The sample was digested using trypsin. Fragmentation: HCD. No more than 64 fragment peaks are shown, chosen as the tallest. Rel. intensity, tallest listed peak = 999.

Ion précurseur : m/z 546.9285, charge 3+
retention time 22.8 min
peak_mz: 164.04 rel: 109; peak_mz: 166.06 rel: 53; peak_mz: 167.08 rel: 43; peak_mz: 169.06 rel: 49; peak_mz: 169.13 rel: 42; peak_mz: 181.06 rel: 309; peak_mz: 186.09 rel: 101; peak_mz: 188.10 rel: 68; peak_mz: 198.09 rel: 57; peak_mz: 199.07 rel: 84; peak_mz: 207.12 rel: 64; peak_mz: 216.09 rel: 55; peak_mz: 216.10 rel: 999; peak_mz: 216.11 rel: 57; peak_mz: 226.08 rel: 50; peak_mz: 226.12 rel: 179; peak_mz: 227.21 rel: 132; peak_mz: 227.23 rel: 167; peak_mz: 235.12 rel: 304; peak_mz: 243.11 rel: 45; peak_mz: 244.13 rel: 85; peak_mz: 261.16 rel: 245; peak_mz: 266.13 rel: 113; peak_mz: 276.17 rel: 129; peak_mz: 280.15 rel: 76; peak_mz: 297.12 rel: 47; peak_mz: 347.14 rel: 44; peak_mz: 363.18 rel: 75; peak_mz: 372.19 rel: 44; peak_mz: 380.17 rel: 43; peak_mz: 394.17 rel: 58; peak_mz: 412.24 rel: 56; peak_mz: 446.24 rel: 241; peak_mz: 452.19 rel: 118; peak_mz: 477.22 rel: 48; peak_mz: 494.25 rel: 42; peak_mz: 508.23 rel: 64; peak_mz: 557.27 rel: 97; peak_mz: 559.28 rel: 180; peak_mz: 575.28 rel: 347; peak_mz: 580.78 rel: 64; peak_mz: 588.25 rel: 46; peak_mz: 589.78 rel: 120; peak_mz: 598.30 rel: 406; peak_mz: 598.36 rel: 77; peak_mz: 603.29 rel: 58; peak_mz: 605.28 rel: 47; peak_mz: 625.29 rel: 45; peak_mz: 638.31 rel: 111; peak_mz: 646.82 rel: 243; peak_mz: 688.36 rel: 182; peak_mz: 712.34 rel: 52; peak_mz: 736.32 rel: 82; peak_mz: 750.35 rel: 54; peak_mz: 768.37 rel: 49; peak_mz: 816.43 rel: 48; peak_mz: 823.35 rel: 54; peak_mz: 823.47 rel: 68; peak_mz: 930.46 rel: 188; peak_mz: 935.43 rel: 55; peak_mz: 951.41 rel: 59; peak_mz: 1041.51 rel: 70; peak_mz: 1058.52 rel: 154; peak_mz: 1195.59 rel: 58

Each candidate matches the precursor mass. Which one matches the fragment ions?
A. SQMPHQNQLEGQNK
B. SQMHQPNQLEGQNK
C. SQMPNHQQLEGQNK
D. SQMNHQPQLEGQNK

Choose A, SQMPHQNQLEGQNK. Series b and y, matched ions: 15 for A, 12 for B, 13 for C and 11 for D.

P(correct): 99%
Explained peaks:
* 261.16 = y2
* 446.24 = y4
* 575.28 = y5
* 688.36 = y6
* 816.43 = y7
* 930.46 = y8
* 1058.52 = y9
* 1195.59 = y10
* 598.30 = y10²⁺
* 646.82 = y11²⁺
* 712.34 = y12²⁺
* 216.10 = b2
* 347.14 = b3
* 823.35 = b7
* 951.41 = b8
* 244.13 = y2-NH3
* 372.19 = y3-NH3
* 557.27 = y5-H2O
* 1041.51 = y9-NH3
* 589.78 = y10-NH3²⁺
* 638.31 = y11-NH3²⁺
* 198.09 = b2-H2O
* 199.07 = b2-NH3
* 188.10 = a2
* 186.09 = internal GQ
* 207.12 = internal PH-CO
* 235.12 = internal PH
* 243.11 = internal QN
* 266.13 = internal HQ
* 363.18 = internal PHQ
* 380.17 = internal HQN
* 477.22 = internal PHQN
* 508.23 = internal HQNQ
* 605.28 = internal PHQNQ